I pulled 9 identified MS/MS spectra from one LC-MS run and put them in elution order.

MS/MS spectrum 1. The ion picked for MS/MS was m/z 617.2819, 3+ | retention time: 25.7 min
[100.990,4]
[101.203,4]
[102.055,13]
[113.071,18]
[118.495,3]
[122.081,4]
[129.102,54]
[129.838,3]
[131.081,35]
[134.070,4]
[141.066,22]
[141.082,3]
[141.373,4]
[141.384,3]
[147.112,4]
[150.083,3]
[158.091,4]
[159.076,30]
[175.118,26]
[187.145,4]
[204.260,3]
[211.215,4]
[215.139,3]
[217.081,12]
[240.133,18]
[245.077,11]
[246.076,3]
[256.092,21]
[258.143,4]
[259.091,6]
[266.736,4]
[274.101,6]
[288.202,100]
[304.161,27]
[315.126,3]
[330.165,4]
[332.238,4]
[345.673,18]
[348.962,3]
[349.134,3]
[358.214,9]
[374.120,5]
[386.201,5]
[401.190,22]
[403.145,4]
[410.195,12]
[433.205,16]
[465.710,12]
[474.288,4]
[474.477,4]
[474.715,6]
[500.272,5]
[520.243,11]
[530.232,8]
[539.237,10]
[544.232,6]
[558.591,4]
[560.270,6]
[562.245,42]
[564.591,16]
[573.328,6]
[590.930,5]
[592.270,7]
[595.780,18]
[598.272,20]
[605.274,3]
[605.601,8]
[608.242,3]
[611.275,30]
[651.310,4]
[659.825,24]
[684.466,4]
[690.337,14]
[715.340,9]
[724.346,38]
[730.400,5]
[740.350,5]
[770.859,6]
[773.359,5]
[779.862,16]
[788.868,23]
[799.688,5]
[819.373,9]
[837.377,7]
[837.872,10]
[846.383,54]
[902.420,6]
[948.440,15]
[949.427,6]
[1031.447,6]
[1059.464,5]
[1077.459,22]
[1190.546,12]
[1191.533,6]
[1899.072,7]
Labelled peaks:
* 846.383 = y13^2
* 562.245 = y4
* 724.346 = y11^2
* 131.081 = a2
* 611.275 = p-18^3
* 159.076 = b2
* 304.161 = y2
* 175.118 = y1
* 659.825 = y10^2
* 788.868 = y12^2
* 401.190 = y6-18^2
* 141.066 = b2-18
* 1077.459 = y8
* 256.092 = b3-18
* 598.272 = y14^3
* 595.780 = y9^2
* 345.673 = y5^2
* 240.133 = EK-18 internal
* 779.862 = y12-18^2
* 433.205 = y3
* 564.591 = y13^3
* 690.337 = y5
* 102.055 = Imm-E
* 410.195 = y6^2
* 465.710 = y7-18^2
* 1190.546 = y9
* 217.081 = TD internal
* 245.077 = DE internal
* 539.237 = y8^2
* 837.872 = y13-17^2
* 819.373 = y6
* 715.340 = y11-18^2
* 530.232 = y8-18^2
* 837.377 = y13-18^2
* 274.101 = b3
* 259.091 = EE internal
* 1031.447 = b9
* 474.715 = y7^2
* 544.232 = y4-18
* 374.120 = DEE internal
* 500.272 = EEKI internal
* 1059.464 = y8-18
* 773.359 = b7
* 651.310 = y10-17^2
* 403.145 = b4
* 258.143 = EK internal
* 158.091 = y1-17
Top hit: GTDEEKIEEEKEEER (99%)
Chemical formula: C74H120N20O35 | Theoretical neutral mass: 1848.8225 Da | Precursor mass error: +0.7 ppm | Explained intensity: 66% | Bonds covered: 14 of 14 | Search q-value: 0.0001

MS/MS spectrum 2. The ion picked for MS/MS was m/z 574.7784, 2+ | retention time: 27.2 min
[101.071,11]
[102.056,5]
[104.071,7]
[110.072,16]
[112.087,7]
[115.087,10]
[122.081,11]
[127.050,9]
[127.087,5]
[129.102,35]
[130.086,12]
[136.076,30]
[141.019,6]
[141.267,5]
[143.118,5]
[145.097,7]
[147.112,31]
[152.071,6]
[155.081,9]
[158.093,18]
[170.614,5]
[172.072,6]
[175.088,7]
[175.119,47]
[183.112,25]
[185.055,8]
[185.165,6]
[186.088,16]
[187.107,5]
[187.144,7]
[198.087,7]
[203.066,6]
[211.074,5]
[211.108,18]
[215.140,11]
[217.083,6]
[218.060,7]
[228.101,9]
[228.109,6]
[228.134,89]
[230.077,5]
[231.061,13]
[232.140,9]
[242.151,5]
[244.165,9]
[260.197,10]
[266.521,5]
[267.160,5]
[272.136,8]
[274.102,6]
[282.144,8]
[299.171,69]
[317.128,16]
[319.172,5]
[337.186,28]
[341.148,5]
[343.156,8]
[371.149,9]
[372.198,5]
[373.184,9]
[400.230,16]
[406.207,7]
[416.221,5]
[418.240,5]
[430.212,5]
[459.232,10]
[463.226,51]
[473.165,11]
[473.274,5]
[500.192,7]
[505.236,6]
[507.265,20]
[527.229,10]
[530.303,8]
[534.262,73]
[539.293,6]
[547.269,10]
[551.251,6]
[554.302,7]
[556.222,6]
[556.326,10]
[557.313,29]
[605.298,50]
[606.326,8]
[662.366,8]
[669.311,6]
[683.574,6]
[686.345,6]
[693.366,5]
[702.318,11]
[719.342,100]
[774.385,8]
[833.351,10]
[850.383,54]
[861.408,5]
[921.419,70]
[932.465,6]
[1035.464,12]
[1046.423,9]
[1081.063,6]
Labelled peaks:
* 719.342 = y8
* 228.134 = b2
* 534.262 = y6
* 921.419 = y10
* 299.171 = b3
* 850.383 = y9
* 463.226 = y5
* 605.298 = y7
* 175.119 = y1
* 158.093 = y1-17
* 211.108 = b2-17
* 186.088 = NA internal
* 317.128 = NAM internal
* 1035.464 = y11
* 702.318 = y8-17
* 527.229 = b5-17
* 833.351 = y9-17
* 232.140 = y2
* 282.144 = b3-17
* 406.207 = y4
* 112.087 = Imm-R-17
* 430.212 = b4
* 319.172 = y3
Top hit: LNAMNAAGSSGR (99%)
Chemical formula: C44H77N17O17S | Theoretical neutral mass: 1147.5404 Da | Precursor mass error: +1.6 ppm | Explained intensity: 51% | Bonds covered: 11 of 11 | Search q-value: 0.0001

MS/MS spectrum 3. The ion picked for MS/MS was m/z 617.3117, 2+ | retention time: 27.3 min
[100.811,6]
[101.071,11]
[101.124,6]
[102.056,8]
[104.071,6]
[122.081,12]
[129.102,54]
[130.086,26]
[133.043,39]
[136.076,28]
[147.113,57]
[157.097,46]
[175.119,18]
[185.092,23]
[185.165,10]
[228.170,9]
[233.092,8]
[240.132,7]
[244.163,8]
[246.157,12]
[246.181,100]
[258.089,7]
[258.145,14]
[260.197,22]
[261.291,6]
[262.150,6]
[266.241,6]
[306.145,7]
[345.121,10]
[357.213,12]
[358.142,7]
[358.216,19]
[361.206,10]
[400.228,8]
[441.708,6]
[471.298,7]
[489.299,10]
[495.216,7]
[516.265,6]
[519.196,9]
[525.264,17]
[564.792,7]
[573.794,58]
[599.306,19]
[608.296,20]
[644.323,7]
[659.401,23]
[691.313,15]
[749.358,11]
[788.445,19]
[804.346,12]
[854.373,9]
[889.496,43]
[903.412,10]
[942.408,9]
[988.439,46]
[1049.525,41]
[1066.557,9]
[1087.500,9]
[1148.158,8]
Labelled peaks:
* 246.181 = y2
* 573.794 = y10^2
* 147.113 = y1
* 129.102 = y1-18
* 988.439 = b9
* 157.097 = a2
* 889.496 = y8
* 1049.525 = y9
* 133.043 = Imm-C(cam)
* 130.086 = y1-17
* 185.092 = b2
* 659.401 = y6
* 608.296 = p-18^2
* 788.445 = y7
* 525.264 = y9^2
* 357.213 = LKD internal
* 489.299 = y4
* 345.121 = b3
* 361.206 = y3
* 1087.500 = b10
* 228.170 = y2-18
* 102.056 = Imm-E
* 564.792 = y10-18^2
* 471.298 = y4-18
* 258.089 = PC[+57.0215] internal
* 516.265 = y9-18^2
Top hit: SPC[+57.0215]TEGLKDVK (99%)
Chemical formula: C51H88N14O19S | Theoretical neutral mass: 1232.6071 Da | Precursor mass error: +1.4 ppm | Explained intensity: 66% | Bonds covered: 9 of 10 | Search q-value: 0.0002

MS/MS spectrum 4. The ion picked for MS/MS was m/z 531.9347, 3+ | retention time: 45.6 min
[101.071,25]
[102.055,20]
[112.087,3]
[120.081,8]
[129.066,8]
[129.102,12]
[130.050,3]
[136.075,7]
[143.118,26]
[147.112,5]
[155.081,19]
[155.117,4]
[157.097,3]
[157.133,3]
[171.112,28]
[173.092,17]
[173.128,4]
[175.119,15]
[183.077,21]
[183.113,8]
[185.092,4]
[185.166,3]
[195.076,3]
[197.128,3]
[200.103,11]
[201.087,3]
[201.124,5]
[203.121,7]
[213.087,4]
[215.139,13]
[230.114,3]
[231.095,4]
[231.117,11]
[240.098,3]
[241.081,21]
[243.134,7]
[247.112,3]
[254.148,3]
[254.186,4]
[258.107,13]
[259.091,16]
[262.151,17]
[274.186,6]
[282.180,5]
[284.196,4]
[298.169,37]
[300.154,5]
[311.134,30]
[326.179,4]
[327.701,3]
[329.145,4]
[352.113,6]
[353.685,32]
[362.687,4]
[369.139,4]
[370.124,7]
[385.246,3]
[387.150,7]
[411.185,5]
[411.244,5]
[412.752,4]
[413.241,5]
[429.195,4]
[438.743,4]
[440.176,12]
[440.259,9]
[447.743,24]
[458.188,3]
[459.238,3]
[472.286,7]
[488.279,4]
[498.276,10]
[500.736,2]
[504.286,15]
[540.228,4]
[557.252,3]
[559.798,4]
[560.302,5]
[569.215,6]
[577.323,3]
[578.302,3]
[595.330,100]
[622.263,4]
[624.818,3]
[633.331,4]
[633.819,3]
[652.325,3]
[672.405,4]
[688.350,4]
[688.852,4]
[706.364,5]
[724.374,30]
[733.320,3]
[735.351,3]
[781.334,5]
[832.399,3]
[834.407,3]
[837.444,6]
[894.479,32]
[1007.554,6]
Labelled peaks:
* 595.330 = y5
* 298.169 = y5^2
* 894.479 = y8
* 353.685 = y6-18^2
* 311.134 = b3-18
* 724.374 = y6
* 171.112 = IG internal
* 143.118 = IG-28 internal
* 101.071 = Imm-Q
* 447.743 = y8^2
* 183.077 = b2-18
* 241.081 = EE-18 internal
* 102.055 = a1
* 173.092 = a2
* 259.091 = EE internal
* 504.286 = y9^2
* 175.119 = y1
* 215.139 = EI-28 internal
* 258.107 = QE internal
* 440.176 = b4-18
* 200.103 = AQ internal
* 498.276 = y4
* 243.134 = EI internal
* 387.150 = QEE internal
* 1007.554 = y9
* 274.186 = y2
* 569.215 = b5-18
* 300.154 = EIG internal
* 560.302 = y10-18^2 M+1
* 706.364 = y6-18
* 413.241 = EIGL internal
* 411.244 = y3
* 329.145 = b3
* 559.798 = y10-18^2
* 362.687 = y6^2
* 284.196 = IGL internal
* 688.852 = y12-18^2 M+1
* 633.331 = y11^2
* 185.092 = PS internal
* 231.095 = EE-28 internal
* 429.195 = EEIG internal
* 438.743 = y8-18^2
* 688.350 = y12-18^2
* 369.139 = QEE-18 internal
* 578.302 = y5-17
* 157.097 = PS-28 internal
* 201.087 = b2
* 577.323 = y5-18
* 240.098 = QE-18 internal
* 458.188 = b4
* 624.818 = y11-17^2
* 230.114 = QE-28 internal
* 112.087 = Imm-R-17
Top hit: EAQEEIGLEPSHVR (99%)
Chemical formula: C67H108N20O25 | Theoretical neutral mass: 1592.7794 Da | Precursor mass error: +1.8 ppm | Explained intensity: 73% | Bonds covered: 11 of 13 | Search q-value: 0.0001

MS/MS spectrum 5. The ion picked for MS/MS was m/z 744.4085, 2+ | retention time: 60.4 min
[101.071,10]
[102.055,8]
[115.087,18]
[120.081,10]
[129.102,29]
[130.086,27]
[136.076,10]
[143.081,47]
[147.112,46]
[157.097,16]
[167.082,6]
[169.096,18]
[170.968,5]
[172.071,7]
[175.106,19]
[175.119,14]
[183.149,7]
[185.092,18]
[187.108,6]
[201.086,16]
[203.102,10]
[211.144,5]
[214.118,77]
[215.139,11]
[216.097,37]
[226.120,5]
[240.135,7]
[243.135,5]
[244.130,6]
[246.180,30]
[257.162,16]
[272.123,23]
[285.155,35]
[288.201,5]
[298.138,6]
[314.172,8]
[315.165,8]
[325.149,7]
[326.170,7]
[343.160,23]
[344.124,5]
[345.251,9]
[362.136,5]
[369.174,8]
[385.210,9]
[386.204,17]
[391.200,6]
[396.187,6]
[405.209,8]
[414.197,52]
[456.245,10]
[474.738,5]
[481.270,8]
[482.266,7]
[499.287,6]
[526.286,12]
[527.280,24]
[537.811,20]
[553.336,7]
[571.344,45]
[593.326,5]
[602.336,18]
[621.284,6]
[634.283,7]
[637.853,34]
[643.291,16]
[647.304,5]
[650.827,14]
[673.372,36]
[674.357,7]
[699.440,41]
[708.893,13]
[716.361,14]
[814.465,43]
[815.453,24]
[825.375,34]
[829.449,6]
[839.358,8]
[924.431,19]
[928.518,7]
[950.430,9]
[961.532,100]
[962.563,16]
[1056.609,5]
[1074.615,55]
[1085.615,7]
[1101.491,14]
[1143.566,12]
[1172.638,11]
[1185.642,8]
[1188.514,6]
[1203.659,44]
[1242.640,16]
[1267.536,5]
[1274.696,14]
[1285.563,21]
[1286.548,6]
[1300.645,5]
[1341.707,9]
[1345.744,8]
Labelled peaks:
* 961.532 = y8
* 214.118 = b3
* 1074.615 = y9
* 414.197 = b5
* 143.081 = b2
* 147.112 = y1
* 571.344 = y5
* 1203.659 = y10
* 814.465 = y7
* 699.440 = y6
* 673.372 = y12^2
* 285.155 = b4
* 637.853 = y11^2
* 246.180 = y2
* 129.102 = y1-18
* 130.086 = y1-17
* 527.280 = b6
* 272.123 = AAE internal
* 343.160 = AAAE internal
* 537.811 = y9^2
* 602.336 = y10^2
* 115.087 = a2
* 386.204 = a5
* 201.086 = AE internal
* 1242.640 = b12
* 257.162 = a4
* 1274.696 = y11
* 708.893 = y13^2
* 1143.566 = b11
* 215.139 = EI-28 internal
* 120.081 = Imm-F
* 345.251 = y3
* 385.210 = AAEI internal
* 1341.707 = b13
* 481.270 = y8^2
* 314.172 = AEI internal
* 1345.744 = y12
* 1185.642 = y10-18
* 102.055 = Imm-E
* 553.336 = y5-18
* 326.170 = PEV internal
* 396.187 = b5-18
* 244.130 = DK internal
* 391.200 = FDK internal
* 499.287 = a6
* 593.326 = y10-18^2
* 243.135 = EI internal
* 1056.609 = y9-18
Top hit: AAAAEIFDKPEVVK (99%)
Chemical formula: C68H110N16O21 | Theoretical neutral mass: 1486.8031 Da | Precursor mass error: -0.5 ppm | Explained intensity: 67% | Bonds covered: 12 of 13 | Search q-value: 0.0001

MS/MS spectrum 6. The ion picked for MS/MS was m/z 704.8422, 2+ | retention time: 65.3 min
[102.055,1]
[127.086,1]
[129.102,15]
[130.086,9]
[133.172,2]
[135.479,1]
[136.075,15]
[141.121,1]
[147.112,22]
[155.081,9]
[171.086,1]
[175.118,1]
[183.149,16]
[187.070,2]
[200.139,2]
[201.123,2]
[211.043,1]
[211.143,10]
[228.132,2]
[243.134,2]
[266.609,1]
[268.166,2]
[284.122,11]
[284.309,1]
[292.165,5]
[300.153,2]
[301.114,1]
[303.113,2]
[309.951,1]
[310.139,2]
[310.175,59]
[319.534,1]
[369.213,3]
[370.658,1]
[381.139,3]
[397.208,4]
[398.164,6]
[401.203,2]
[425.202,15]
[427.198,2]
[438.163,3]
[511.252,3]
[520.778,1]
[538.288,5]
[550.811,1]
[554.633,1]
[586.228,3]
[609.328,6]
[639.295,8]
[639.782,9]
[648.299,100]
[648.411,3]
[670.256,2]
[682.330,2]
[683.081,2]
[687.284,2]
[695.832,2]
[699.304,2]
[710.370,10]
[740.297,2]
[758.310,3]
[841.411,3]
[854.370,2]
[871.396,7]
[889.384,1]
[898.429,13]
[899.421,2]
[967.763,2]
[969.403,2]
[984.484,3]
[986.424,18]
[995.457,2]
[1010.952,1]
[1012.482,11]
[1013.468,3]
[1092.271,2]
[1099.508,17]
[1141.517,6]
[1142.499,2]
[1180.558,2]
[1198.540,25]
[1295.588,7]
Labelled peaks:
* 648.299 = y12^2
* 310.175 = y2
* 1198.540 = y11
* 147.112 = y1
* 1099.508 = b11
* 183.149 = a2
* 129.102 = y1-18
* 425.202 = y3
* 136.075 = Imm-Y
* 898.429 = y8
* 1012.482 = y9
* 284.122 = PGE internal
* 211.143 = b2
* 710.370 = y6
* 130.086 = y1-17
* 639.782 = y12-17^2
* 155.081 = PG internal
* 639.295 = y12-18^2
* 871.396 = b9
* 1295.588 = y12
* 609.328 = y5
* 398.164 = PGEN internal
* 1141.517 = y10
* 292.165 = y2-18
* 538.288 = y4
* 397.208 = b4
* 586.228 = PGENGM internal
* 841.411 = y7
* 511.252 = b5
* 984.484 = b10
* 369.213 = a4
* 695.832 = p-18^2
* 699.304 = b7
* 300.153 = AID internal
* 854.370 = b9-17
* 187.070 = GE internal
* 995.457 = y9-17
* 401.203 = TAID internal
* 268.166 = b3
* 303.113 = NGM internal
* 102.055 = Imm-E
* 301.114 = GEN internal
* 127.086 = PG-28 internal
Top hit: LPGENGMTAIDYK (99%)
Chemical formula: C61H97N15O21S | Theoretical neutral mass: 1407.6704 Da | Precursor mass error: -0.4 ppm | Explained intensity: 84% | Bonds covered: 12 of 12 | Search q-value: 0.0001

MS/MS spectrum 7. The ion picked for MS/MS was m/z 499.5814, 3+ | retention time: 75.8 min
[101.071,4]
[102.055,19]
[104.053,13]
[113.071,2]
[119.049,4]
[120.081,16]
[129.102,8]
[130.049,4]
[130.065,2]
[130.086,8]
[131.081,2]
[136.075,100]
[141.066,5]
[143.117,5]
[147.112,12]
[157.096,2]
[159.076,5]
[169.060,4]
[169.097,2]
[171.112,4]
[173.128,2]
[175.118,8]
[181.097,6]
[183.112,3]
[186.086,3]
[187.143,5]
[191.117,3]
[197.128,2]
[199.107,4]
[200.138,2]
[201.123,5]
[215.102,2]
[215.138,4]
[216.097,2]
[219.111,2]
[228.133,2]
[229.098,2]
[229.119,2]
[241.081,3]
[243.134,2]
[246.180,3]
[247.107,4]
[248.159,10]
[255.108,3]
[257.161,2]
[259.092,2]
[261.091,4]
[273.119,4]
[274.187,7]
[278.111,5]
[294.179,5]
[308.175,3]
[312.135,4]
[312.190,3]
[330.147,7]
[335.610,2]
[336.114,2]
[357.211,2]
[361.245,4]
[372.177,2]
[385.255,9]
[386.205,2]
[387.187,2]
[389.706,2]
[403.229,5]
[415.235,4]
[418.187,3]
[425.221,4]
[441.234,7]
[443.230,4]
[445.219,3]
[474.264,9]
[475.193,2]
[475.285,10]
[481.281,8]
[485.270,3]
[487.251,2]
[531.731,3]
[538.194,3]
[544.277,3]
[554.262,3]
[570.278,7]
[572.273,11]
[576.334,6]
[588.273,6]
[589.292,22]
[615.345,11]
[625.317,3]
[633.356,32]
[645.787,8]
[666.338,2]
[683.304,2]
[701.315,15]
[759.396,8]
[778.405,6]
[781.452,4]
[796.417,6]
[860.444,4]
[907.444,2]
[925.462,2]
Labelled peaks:
* 136.075 = Imm-Y
* 633.356 = y6
* 102.055 = Imm-E
* 701.315 = b6
* 104.053 = Imm-M
* 147.112 = y1
* 572.273 = b5
* 615.345 = y6-18
* 248.159 = y2
* 475.285 = y4
* 129.102 = y1-18
* 130.086 = y1-17
* 441.234 = PTLE internal
* 570.278 = PTLEE internal
* 330.147 = b3
* 796.417 = y7
* 778.405 = y7-18
* 181.097 = PT-18 internal
* 576.334 = y5
* 294.179 = PTL-18 internal
* 141.066 = GT-18 internal
* 159.076 = GT internal
* 187.143 = TL-28 internal
* 443.230 = b4
* 273.119 = GTN internal
* 199.107 = PT internal
* 425.221 = b4-18
* 312.135 = b3-18
* 361.245 = y3
* 171.112 = PT-28 internal
* 415.235 = a4
* 215.138 = TL internal
* 544.277 = a5
* 554.262 = b5-18
* 308.175 = y6-18^2
* 255.108 = GTN-18 internal
* 312.190 = PTL internal
* 241.081 = EE-18 internal
* 197.128 = TL-18 internal
* 907.444 = y8-18
* 228.133 = NL internal
* 216.097 = TN internal
* 243.134 = LE internal
* 200.138 = NL-28 internal
* 386.205 = GTNL internal
* 229.098 = b2
* 389.706 = y7-18^2
* 131.081 = GT-28 internal
* 683.304 = b6-18
* 925.462 = y8
* 372.177 = LEE internal
* 259.092 = EE internal
Top hit: MPTLEEYGTNLTK (99%)
Chemical formula: C65H105N15O23S | Theoretical neutral mass: 1495.7228 Da | Precursor mass error: -0.3 ppm | Explained intensity: 65% | Bonds covered: 11 of 12 | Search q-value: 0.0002

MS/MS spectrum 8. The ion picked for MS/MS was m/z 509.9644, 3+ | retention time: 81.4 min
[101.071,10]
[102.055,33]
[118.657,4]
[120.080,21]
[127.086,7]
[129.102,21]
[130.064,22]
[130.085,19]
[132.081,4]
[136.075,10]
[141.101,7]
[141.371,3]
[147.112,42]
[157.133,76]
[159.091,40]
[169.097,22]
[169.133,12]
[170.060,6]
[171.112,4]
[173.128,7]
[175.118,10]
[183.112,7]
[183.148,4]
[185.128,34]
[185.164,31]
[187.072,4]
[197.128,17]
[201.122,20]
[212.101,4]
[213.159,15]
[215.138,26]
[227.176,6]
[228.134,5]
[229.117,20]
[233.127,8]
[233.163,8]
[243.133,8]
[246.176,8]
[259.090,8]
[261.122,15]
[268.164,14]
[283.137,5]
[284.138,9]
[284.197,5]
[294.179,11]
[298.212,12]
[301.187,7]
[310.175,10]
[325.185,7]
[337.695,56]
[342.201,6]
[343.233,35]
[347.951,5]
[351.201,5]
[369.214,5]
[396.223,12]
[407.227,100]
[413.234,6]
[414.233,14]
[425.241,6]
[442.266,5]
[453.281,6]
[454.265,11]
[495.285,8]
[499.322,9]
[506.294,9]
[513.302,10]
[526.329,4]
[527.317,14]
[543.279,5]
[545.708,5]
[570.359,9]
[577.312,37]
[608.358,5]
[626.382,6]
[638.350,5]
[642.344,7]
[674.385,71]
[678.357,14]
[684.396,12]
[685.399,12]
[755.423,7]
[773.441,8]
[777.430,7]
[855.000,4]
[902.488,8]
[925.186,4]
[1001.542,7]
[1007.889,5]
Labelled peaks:
* 407.227 = y3
* 157.133 = a2
* 674.385 = y6
* 337.695 = y6^2
* 147.112 = y1
* 185.128 = b2
* 102.055 = Imm-E
* 129.102 = y1-18
* 130.085 = y1-17
* 268.164 = VPA internal
* 414.233 = b5
* 527.317 = b6
* 396.223 = b5-18
* 310.175 = y2
* 136.075 = Imm-Y
* 499.322 = a6
* 506.294 = y4
* 902.488 = y8
* 755.423 = b8
* 626.382 = b7
Top hit: IAGATLVEVPAVPYK (99%)
Chemical formula: C72H118N16O20 | Theoretical neutral mass: 1526.8708 Da | Precursor mass error: +0.4 ppm | Explained intensity: 44% | Bonds covered: 10 of 14 | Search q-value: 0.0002
Further peaks fit a co-eluting peptide: ELVTPWFK/2 at m/z 510.28, with b2 243.133, y2 294.179, b3 342.201, y4 577.312, y5 678.357, y6 777.430

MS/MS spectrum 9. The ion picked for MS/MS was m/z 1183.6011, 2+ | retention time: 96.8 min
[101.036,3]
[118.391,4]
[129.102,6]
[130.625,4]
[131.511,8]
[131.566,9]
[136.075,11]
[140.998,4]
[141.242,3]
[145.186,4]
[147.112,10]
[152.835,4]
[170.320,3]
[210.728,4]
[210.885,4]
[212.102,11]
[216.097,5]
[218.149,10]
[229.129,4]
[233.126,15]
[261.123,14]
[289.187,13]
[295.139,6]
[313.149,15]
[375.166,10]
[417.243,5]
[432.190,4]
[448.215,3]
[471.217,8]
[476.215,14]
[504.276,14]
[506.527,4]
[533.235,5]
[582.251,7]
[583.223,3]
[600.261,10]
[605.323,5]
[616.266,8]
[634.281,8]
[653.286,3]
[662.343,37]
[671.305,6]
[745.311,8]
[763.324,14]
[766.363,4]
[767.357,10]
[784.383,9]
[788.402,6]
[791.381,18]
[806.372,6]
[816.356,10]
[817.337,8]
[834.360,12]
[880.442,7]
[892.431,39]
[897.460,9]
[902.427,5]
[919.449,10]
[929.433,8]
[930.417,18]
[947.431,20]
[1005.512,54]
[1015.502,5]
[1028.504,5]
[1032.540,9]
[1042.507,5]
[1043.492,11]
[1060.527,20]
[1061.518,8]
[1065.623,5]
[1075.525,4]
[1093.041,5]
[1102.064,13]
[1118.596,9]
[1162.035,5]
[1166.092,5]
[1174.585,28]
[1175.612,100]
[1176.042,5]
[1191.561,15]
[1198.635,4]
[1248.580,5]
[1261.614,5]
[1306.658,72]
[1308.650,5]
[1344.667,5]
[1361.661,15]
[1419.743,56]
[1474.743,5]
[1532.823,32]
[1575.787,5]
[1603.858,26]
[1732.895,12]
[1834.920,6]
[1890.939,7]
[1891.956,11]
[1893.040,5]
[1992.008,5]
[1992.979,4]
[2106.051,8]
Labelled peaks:
* 1175.612 = y12
* 1306.658 = y13
* 1419.743 = y14
* 1005.512 = y10
* 892.431 = y9
* 662.343 = y7
* 1532.823 = y15
* 1174.585 = p-18^2
* 1603.858 = y16
* 1060.527 = b10
* 947.431 = b9
* 791.381 = y8
* 930.417 = b9-17
* 313.149 = PNT internal
* 233.126 = a2
* 1191.561 = b11
* 1361.661 = b13
* 763.324 = b7
* 261.123 = b2
* 476.215 = b4
* 504.276 = y5
* 289.187 = y3
* 1102.064 = y22^2
* 834.360 = b8
* 1732.895 = y17
* 1043.492 = b10-17
* 136.075 = Imm-Y
* 1891.956 = y19 M+1
* 212.102 = PN internal
* 600.261 = PNTGTE internal
* 919.449 = a9
* 218.149 = y2
* 375.166 = b3
* 816.356 = b8-18
* 147.112 = y1
* 1118.596 = y11
* 929.433 = b9-18
* 745.311 = b7-18
* 634.281 = b6
* 817.337 = b8-17
* 616.266 = b6-18
* 471.217 = PNTGT internal
* 2106.051 = y21
* 1890.939 = y19
* 129.102 = y1-18
* 295.139 = PNT-18 internal
* 1575.787 = b15
* 1042.507 = b10-18
* 1474.743 = b14
* 605.323 = y6
* 417.243 = y4
* 1344.667 = b13-17
* 1248.580 = b12
* 1992.008 = y20
* 1093.041 = y22-18^2
* 216.097 = NT internal
* 533.235 = b5
* 448.215 = a4
Top hit: YPNTGTEALLMGILTEGTSQAAK (99%)
Chemical formula: C102H168N26O36S | Theoretical neutral mass: 2365.1835 Da | Precursor mass error: +1.7 ppm | Explained intensity: 81% | Bonds covered: 22 of 22 | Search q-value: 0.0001

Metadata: The specimen is from Marchantia polymorpha. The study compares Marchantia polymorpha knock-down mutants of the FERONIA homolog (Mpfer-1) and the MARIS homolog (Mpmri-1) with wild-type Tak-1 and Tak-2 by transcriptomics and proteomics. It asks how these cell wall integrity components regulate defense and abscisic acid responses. The sample: run type: fraction series; material: thallus with rhizoids; pooled conditions: Tak-1, Tak-2, Mpfer-1, Mpmri-1; extract: strong cation exchange fractionation; fraction: SCX fraction 6. The digest was prepared with trypsin. MS/MS on Q Exactive Plus, fragmentation by HCD.